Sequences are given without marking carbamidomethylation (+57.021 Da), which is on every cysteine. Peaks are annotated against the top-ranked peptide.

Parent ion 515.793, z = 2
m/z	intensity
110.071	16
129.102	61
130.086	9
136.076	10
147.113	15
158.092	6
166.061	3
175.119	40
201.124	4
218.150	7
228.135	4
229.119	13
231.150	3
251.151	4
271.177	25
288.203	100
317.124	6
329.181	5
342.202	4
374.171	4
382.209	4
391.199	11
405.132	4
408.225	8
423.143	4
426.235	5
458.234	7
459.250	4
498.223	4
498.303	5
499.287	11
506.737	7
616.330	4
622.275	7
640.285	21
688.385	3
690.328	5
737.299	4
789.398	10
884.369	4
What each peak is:
* 129.102 = y1-H2O
* 130.086 = y1-NH3
* 147.113 = y1
* 459.250 = y8²⁺
* 690.328 = y6
* 789.398 = y7
First choice: IKVEAVEDK 90%
Chemical formula: C45H79N11O16
Explained intensity: 22%
Precursor neutral mass: 1029.571 Da

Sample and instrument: Enzymatic digestion was performed using trypsin. Instrument and fragmentation method: Orbitrap Exploris 480, HCD.